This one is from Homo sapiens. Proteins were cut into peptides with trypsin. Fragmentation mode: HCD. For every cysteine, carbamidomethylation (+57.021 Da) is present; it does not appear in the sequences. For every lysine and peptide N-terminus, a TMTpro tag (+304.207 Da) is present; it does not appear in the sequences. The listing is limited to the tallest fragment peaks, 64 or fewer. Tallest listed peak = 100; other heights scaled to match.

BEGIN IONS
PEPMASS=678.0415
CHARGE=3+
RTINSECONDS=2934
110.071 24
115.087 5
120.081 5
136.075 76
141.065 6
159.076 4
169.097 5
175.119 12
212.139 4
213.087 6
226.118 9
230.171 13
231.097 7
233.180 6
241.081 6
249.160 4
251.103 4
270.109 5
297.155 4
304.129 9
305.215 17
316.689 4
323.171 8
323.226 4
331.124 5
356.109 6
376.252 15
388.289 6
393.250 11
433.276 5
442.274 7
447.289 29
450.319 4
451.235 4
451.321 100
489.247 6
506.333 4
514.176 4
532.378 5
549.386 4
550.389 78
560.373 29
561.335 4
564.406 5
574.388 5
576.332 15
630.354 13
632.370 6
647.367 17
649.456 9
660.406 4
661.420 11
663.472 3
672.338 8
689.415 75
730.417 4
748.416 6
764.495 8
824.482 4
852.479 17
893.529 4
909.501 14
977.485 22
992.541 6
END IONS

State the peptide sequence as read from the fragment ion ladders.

Neutral mass 2031.103 Da (precursor m/z 678.0415, 3+).

y series | from C-terminus | start H2O + H+ (19.018):
y1 451.321: +432.303 = K(+304.21)
y2 550.389: +99.068 = V
y3 649.456: +99.067 = V
y5 893.529: +244.073 = a gap consistent with D + E, or M(+15.99) + P
Step from the final y ion to the whole peptide (MH+): 1138.58 = a gap, not read here

b ladder, starting at 1.007 for a proton, read from the N-terminus:
b1 376.252: +375.245 = A with the terminal +304.21
b2 447.289: +71.037 = A
b3 560.373: +113.084 = L/I
b4 689.415: +129.042 = E
b5 852.479: +163.064 = Y
b6 909.501: +57.022 = G

From b 909.501, y 893.529 and the neutral mass: 230.09 = a gap consistent with E + T

From these steps alone: AALEYG[230.09 Da][244.073 Da]VVK. Leu and Ile weigh the same, so both are written L.

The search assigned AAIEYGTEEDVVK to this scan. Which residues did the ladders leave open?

TE accounts for the 230.09 gap (calc. 230.090).
ED accounts for the 244.073 gap (calc. 244.070).
The peptide's calculated mass is 2031.102 Da.

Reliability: 99%
Labelled peaks: 136.08 imm Y, 141.07 GT-H2O internal, 159.08 GT internal, 213.09 TE-H2O internal, 231.10 TE internal, 305.22 tag ion, 376.25 b1, 447.29 b2, 451.32 y1, 532.38 a3, 550.39 y2, 560.37 b3, 649.46 y3, 661.42 a4, 689.42 b4, 824.48 a5, 852.48 b5, 893.53 y5, 909.50 b6, 992.54 b7-H2O